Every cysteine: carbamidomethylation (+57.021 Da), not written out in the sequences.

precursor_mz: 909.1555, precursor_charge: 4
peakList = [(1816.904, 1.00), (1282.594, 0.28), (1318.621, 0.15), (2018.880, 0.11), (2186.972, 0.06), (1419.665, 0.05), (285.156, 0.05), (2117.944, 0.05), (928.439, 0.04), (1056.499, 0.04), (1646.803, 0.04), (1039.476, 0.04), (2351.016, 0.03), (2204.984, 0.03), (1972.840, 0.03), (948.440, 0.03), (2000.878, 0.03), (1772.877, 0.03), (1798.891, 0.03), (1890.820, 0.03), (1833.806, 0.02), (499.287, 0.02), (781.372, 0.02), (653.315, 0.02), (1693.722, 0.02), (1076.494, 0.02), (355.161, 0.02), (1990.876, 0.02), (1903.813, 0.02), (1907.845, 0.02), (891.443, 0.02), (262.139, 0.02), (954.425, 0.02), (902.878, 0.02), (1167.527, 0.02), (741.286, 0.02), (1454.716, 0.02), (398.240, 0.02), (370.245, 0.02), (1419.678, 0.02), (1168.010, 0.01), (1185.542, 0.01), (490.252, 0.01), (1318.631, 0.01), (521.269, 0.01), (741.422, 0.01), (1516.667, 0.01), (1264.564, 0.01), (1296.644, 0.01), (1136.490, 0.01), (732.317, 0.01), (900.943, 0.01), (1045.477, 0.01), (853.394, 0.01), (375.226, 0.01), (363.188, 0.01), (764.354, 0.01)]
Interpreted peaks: y(2) (262.14), int GQV (285.16), int PEQ (355.16), y(3) (375.23), y(4) (490.25), y(5) (653.32), b(15)++ (732.32), y(6)-NH3 (764.35), y(6) (781.37), y(7) (928.44), y(8)-NH3 (1039.48), y(8) (1056.50), y(9)-H2O (1167.53), y(9) (1185.54), y(10) (1282.59), y(12) (1516.67), b(18) (1833.81), b(19) (1890.82), a(20) (1990.88), b(20)-H2O (2000.88), b(20) (2018.88), b(21) (2117.94), b(22)-H2O (2186.97), b(22) (2204.98)
Best candidate: LTSEGEGGSGHDAHQLEQGQVSM[+15.9949]PEQFQYDIDK - 90%
Mods: oxidation on M23
Calculated mass: 3632.5961 Da
Error: -0.9 ppm
Explained intensity: 36%
Taxon: Sordaria macrospora
Stretches of unproven order: L1-Q15, L16-Q18, D32-K33

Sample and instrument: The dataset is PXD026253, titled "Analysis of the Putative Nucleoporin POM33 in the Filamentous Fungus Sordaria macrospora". Biological source: Sordaria macrospora. Recorded for this sample: material: mycelium; medium: biomalt maize medium (BMM), liquid; time: 3 days growth; extract: anti-TagRFP-T pulldown, in-gel tryptic digest. Digest: trypsin. Instrument | Q Exactive HF. Multiply charged fragments may be listed at their singly charged m/z, since the data were charge-deconvoluted.